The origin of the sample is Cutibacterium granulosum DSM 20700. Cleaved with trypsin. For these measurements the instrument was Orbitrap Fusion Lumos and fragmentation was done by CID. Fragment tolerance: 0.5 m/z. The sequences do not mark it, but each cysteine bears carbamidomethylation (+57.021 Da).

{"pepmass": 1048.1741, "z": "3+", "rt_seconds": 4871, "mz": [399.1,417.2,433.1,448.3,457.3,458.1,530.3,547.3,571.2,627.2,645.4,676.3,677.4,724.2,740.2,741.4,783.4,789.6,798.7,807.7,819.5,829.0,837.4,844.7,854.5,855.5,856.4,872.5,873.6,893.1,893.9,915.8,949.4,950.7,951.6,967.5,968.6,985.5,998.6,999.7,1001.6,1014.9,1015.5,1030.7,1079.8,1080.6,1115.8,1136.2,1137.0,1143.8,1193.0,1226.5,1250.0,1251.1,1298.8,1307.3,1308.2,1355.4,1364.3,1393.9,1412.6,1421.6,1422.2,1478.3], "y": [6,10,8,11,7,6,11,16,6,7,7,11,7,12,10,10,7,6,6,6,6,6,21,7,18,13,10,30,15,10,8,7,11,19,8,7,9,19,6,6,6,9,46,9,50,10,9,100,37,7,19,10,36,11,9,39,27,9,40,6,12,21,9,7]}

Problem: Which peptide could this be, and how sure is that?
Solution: STLDLDNLLEEDSTFYGDLFAHVVSWR
Confidence: 99%

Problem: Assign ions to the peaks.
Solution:
448.3,y3
547.3,y4
783.4,y6
854.5,y7
1001.6,y8
893.1,y15^2+
950.7,y16^2+
1079.8,y18^2+
1136.2,y19^2+
1193.0,y20^2+
1250.0,y21^2+
1307.3,y22^2+
1421.6,y24^2+
417.2,b4
530.3,b5
645.4,b6
872.5,b8
985.5,b9
1298.8,b23^2+
627.2,b6-H2O
741.4,b7-H2O
967.5,b9-H2O
968.6,b9-NH3
1014.9,y17^2+ or b18^2+
873.6,b8 13C

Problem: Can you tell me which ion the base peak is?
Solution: Identity of m/z 1136.2: y19^2+ - the last 19 residues (LEEDSTFYGDLFAHVVSWR), charge 2+.

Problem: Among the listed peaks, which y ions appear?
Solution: y3, y4, y6, y7, y8, y15, y16, y18, y19, y20, y21, y22 and y24.

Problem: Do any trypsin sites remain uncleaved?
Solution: There are none.